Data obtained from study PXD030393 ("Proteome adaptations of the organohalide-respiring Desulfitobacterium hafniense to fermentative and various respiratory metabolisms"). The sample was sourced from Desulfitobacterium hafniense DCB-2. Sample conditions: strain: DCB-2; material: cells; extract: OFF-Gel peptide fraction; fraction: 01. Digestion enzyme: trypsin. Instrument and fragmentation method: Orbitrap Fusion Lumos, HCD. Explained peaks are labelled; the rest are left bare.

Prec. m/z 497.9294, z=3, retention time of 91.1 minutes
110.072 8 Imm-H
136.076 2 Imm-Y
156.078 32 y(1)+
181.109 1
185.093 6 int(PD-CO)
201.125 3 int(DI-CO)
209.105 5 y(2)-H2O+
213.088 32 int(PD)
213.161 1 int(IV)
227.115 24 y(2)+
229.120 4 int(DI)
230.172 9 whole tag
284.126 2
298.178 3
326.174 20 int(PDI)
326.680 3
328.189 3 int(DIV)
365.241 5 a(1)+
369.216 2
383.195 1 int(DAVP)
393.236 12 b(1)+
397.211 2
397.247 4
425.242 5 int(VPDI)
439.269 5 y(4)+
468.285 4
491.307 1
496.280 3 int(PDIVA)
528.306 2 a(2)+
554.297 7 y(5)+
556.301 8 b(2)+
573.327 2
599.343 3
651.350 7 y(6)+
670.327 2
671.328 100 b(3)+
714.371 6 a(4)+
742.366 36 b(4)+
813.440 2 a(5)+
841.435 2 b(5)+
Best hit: [TMT6plex]-YYDAVPDIVAH
Assignment confidence: 0.99
Runners-up: none
Molecular formula: C67[13C]4H103N14[15N]O20 | Theoretical neutral mass: 1490.7608 Da | Mass error: +3.7 ppm | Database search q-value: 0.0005 | Source protein: Pyruvate:ferredoxin oxidoreductase (Dhaf_0054, B8FY18) | Location: 234-244 | Order not fixed by the main ion series: I8-V9